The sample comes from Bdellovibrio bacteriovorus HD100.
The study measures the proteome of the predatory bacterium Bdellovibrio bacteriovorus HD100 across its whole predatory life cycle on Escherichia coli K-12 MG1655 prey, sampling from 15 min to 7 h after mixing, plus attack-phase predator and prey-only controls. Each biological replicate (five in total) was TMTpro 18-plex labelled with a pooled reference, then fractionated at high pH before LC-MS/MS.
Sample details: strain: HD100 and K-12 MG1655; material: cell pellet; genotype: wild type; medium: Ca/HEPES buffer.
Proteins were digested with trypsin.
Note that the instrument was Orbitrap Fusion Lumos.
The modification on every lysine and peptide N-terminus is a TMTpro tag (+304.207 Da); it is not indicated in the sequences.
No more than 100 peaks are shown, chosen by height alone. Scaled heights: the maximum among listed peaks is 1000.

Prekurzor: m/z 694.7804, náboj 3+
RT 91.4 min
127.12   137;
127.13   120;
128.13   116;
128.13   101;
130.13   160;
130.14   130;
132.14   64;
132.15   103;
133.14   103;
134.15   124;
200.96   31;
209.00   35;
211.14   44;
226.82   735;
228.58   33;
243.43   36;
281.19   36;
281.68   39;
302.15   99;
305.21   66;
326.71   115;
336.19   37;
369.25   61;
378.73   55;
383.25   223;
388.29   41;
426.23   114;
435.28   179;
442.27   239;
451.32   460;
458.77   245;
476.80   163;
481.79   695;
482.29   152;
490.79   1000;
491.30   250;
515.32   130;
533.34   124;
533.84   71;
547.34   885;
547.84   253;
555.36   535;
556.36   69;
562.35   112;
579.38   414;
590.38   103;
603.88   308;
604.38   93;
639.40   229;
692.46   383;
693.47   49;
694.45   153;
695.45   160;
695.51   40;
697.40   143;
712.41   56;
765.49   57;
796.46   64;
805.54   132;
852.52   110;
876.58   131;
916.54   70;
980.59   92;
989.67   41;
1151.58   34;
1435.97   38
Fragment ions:
* 451.32 = y1 +K
* 579.38 = y2 +Q
* 692.46 = y3 +L
* 805.54 = y4 +I
* 876.58 = y5 +A
* 989.67 = y6 +L
* 442.27 = b1 +H
* 555.36 = b2 +I
* 326.71 = b3++ +P
* 765.49 = b4 +L
* 383.25 = b4++
* 852.52 = b5 +S
* 980.59 = b6 +Q
* 490.79 = b6++
* 547.34 = b7++ +I
* 603.88 = b8++ +L
* 639.40 = b9++ +A
* 562.35 = y2-NH3
* 281.68 = y2-NH3++
* 481.79 = b6-H2O++
* 211.14 = internal IP
* 426.23 = internal PLSQ
* 305.21 = intact tag
* 127.12 = tag reporter
* 127.13 = tag reporter
* 128.13 = tag reporter
* 128.13 = tag reporter
* 130.13 = tag reporter
* 130.14 = tag reporter
* 132.14 = tag reporter
* 132.15 = tag reporter
* 133.14 = tag reporter
* 134.15 = tag reporter
* 482.29 = b6-H2O++ isotope
* 491.30 = b6++ isotope
* 547.84 = b7++ isotope
* 556.36 = b2 isotope
* 604.38 = b8++ isotope
* 693.47 = y3 isotope
Suggested sequence: HIPLSQILAILQK
How sure: high
Alternative assignments: none
Theoretical neutral mass: 2081.3222 Da; Precursor error: -1.3 ppm; Explained intensity: 74%; From protein: AsmA-like C-terminal domain-containing protein (Bd2199, Q6ML23); Neutral mass: 2081.319 Da